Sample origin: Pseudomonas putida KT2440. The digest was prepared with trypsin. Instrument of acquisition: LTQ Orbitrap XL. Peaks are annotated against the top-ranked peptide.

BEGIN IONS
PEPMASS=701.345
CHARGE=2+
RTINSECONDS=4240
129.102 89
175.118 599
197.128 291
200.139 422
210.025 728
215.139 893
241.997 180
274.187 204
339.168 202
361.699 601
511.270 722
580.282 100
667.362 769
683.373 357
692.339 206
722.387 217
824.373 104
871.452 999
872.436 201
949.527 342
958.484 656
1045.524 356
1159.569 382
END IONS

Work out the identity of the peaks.
175.118: y1, 511.270: y4, 667.362: y6, 871.452: y8, 958.484: y9, 1045.524: y10, 1159.569: y11, 580.282: y11^2, 339.168: b3-H2O, 215.139: a2, 692.339: p-H2O^2

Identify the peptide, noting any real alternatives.
EINSSGFGVAQHR
Match confidence: 0.99